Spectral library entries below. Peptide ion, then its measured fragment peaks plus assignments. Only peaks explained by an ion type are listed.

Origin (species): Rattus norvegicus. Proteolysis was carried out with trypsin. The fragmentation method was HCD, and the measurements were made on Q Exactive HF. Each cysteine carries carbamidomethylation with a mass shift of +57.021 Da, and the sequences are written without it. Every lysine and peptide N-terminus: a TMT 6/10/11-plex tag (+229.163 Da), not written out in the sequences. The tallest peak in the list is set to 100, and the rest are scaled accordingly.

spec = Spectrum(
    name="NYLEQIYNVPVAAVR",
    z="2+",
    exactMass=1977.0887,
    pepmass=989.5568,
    moz=[1366.719,1358.747,1229.702,1101.648,981.040,877.466,825.508,749.403,620.365,612.385,507.281,479.285,344.214,230.171,175.119,136.076],
    h=[34,32,27,20,63,66,27,51,44,57,48,21,45,100,65,32],
    label=["b9","y12","y11","y10","parent-NH3(2+)","b5","y8","b4","b3","y6","b2","a2","b1","whole tag","y1","immonium Y"]
)
Estimated probability: 99%

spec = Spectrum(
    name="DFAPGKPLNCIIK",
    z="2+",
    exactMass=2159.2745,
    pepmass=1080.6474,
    moz=[1785.021,1671.927,1597.989,1086.656,1074.639,1072.146,1071.644,1046.646,908.553,893.012,876.520,836.474,835.017,799.499,779.920,762.480,602.440,563.304,535.309,492.266,489.360,464.272,376.276,345.197,230.171,120.079],
    h=[12,9,46,82,66,29,16,14,63,21,14,15,16,100,8,10,7,97,15,38,29,9,73,36,71,7],
    label=["b12","b11","y10","y7","b6","parent-H2O(2+) iso1","parent-H2O(2+)","a6","y12(2+)","b12(2+)","y5","b11(2+)","y11(2+)","y10(2+)","b10(2+)","y4","y3","b3","a3","b2","y2","a2","y1","b1","whole tag","immonium F"]
)
Estimated probability: 99%

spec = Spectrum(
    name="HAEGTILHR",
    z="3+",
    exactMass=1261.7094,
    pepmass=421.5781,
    moz=[725.378,696.414,538.343,438.267,425.263,367.229,312.178,230.171,175.119,158.093,112.087,110.072],
    h=[16,19,20,16,41,44,24,93,71,13,16,100],
    label=["b5","y6","y4","b2","y3","b1","y2","whole tag","y1","y1-NH3","immonium R-NH3","immonium H"]
)
Estimated probability: 99%